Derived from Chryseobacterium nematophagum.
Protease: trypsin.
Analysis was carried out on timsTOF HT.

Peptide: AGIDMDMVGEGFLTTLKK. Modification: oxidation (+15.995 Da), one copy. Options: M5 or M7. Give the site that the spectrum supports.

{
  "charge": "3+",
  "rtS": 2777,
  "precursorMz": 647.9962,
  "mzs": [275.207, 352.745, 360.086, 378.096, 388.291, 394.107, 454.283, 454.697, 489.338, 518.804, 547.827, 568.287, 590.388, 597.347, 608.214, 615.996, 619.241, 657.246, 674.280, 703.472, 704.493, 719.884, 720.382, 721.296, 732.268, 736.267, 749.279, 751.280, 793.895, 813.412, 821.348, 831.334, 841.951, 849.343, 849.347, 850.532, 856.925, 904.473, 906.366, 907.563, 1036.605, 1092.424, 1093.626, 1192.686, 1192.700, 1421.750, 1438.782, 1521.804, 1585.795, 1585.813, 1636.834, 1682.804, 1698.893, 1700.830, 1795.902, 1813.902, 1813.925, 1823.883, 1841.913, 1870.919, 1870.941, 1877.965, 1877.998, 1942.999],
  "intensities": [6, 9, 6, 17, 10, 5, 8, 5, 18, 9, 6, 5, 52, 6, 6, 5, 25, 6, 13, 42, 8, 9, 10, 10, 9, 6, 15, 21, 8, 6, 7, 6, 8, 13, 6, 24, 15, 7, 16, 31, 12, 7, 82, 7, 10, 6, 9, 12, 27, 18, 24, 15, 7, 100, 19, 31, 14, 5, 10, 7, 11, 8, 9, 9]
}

With the modification at M5, the peptide reads AGIDM(ox)DMVGEGFLTTLKK. Agreement with b_6 at 619.241 and y_13(2+) at 719.884 is found for M5 but not for M7.

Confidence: firm
What each peak is: 275.207 is y_2; 388.291 is y_3; 489.338 is y_4; 590.388 is y_5; 703.472 is y_6; 850.532 is y_7; 907.563 is y_8; 454.283 is y_8(2+); 1036.605 is y_9; 518.804 is y_9(2+); 1093.626 is y_10; 1192.700 is y_11; 719.884 is y_13(2+); 1585.795 is y_14; 1700.830 is y_15; 1813.902 is y_16; 1870.919 is y_17; 619.241 is b_6; 849.347 is b_8; 906.366 is b_9; 1092.424 is b_11; 1421.750 is y_13-NH3; 1521.804 is y_14-CH4SO; 1682.804 is y_15-H2O; 1795.902 is y_16-H2O; 732.268 is b_7-H2O; 831.334 is b_8-H2O; 821.348 is a_8; 378.096 is internal DM(ox)D; 394.107 is internal M(ox)DM; 720.382 is y_13(2+) 13C